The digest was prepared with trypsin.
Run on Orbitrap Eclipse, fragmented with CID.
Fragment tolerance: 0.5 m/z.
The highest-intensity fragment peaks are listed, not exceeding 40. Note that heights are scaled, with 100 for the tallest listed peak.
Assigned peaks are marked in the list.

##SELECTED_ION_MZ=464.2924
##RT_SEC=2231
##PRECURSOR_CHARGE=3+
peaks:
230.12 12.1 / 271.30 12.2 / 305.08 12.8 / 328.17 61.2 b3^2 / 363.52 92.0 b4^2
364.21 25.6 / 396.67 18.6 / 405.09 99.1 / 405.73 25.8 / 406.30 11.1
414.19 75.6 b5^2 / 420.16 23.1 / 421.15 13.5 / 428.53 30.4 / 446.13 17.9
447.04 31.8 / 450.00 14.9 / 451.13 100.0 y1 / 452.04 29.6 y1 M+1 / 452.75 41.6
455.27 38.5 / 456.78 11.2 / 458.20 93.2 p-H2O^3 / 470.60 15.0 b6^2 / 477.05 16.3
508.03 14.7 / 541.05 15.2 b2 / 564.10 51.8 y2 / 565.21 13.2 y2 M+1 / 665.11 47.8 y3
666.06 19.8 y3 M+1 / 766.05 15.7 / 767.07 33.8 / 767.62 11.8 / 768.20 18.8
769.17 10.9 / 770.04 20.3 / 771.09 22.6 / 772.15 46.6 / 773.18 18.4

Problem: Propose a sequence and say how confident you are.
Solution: [+304.2071]-VHNATIK[+304.2071]
Match confidence: probable

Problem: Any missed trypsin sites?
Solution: Zero.

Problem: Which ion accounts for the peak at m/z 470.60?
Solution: The ion b6^2 gives the peak at m/z 470.60; it corresponds to the first 6 residues (VHNATI), charge 2+.

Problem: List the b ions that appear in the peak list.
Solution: b2, b3, b4, b5 and b6.